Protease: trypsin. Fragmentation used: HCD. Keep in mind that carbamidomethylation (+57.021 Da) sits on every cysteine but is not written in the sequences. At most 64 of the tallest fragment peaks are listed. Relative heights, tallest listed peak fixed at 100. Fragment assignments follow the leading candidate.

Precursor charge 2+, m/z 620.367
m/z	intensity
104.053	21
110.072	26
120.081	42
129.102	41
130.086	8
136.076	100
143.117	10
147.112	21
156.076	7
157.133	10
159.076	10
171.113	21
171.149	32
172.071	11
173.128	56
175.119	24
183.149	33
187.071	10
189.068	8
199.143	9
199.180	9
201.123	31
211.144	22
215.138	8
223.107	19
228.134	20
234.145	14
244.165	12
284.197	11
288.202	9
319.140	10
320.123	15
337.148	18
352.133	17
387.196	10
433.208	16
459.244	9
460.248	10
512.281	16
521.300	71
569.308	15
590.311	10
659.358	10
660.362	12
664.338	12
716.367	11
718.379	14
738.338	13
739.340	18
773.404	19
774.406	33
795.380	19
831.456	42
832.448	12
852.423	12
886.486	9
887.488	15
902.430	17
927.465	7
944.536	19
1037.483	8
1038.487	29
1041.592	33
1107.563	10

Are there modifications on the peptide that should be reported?
No, none to report.

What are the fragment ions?
147.112: y1 +K
234.145: y2 +S
590.311: y5 +NEI
831.456: y7 +LQ
944.536: y8 +L
1041.592: y9 +P
521.300: y9++
199.143: b2 +VV
129.102: y1-H2O
130.086: y1-NH3
459.244: y4-NH3
171.149: a2

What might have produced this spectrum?
VVPLLQNEISK (secure, 99%)

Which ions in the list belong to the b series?
b2.

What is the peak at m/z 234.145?
The peak at m/z 234.145 is assigned to y2, which represents the last 2 residues (SK), charge 1+.

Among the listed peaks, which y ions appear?
y1, y2, y5, y7, y8 and y9.